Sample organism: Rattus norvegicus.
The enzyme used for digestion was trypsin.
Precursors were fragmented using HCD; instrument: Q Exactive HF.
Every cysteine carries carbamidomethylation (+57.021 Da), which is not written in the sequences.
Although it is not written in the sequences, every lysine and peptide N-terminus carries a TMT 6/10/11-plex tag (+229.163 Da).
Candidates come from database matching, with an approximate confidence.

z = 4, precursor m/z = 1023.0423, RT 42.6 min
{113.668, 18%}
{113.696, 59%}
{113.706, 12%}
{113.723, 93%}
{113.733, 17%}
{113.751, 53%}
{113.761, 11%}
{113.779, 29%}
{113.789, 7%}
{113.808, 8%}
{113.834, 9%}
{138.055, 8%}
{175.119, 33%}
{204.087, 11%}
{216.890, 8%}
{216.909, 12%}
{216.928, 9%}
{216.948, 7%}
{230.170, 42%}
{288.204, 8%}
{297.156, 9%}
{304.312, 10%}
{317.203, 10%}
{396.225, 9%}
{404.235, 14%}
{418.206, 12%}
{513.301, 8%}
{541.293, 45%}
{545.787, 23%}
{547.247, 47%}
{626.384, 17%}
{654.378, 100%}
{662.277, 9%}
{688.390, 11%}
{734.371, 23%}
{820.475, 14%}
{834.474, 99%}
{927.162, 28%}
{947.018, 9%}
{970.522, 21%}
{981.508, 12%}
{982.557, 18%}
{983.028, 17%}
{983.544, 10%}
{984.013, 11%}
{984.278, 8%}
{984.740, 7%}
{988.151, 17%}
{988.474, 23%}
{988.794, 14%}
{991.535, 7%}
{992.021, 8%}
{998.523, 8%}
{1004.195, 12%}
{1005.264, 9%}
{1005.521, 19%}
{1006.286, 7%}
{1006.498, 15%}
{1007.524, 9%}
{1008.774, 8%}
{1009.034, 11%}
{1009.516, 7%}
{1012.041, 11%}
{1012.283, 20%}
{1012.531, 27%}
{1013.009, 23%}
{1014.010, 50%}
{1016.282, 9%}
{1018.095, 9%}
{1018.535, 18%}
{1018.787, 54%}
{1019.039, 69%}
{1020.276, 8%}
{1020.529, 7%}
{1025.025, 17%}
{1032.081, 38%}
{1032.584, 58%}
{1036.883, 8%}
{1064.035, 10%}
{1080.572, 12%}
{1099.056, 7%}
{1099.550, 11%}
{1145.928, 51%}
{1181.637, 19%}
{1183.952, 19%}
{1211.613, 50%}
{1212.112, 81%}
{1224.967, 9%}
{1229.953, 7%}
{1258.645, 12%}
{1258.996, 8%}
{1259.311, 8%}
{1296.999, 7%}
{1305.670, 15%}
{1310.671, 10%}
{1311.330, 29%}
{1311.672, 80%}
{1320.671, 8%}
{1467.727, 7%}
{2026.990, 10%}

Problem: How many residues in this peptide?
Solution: 30 residues long.

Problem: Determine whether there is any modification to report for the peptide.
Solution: Negative.

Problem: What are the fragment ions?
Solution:
* 175.12 = y1
* 418.21 = y3
* 547.25 = y4
* 662.28 = y5
* 545.79 = y7^2
* 1320.67 = y9
* 1467.73 = y10
* 734.37 = y10^2
* 2026.99 = y15
* 1014.01 = y15^2
* 1099.06 = y17^2
* 1211.61 = y19^2
* 927.16 = y20^3
* 1036.88 = y23^3
* 1145.93 = y26^3
* 317.20 = b1
* 404.24 = b2
* 541.29 = b3
* 654.38 = b4
* 981.51 = b7
* 1181.64 = b9
* 1310.67 = b10
* 834.47 = b11^2
* 947.02 = b13^2
* 982.56 = b14^2
* 1032.08 = b15^2
* 688.39 = b15^3
* 1305.67 = b29^3
* 513.30 = a3
* 626.38 = a4
* 1018.54 = prec-H2O^4
* 1018.79 = prec-NH3^4
* 297.16 = internal-PQA
* 396.23 = internal-PQAV
* 230.17 = whole tag
* 1019.04 = prec-NH3^4+i
* 1032.58 = b15^2+i
* 1099.55 = y17^2+i
* 1212.11 = y19^2+i

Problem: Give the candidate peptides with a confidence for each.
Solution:
- SSHLPTEVTEKPQAVPVSFEFTEAKDENER 99%

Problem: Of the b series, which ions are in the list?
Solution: b1, b2, b3, b4, b7, b9, b10, b11, b13, b14, b15 and b29.

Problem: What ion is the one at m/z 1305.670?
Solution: m/z 1305.670 is identified as b29^3, representing the first 29 residues (SSHLPTEVTEKPQAVPVSFEFTEAKDENE), charge 3+.

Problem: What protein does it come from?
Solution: Microtubule-associated protein 1B (Map1b, P15205), residues 1338 to 1367.

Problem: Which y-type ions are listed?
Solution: y1, y3, y4, y5, y7, y9, y10, y15, y17, y19, y20, y23 and y26.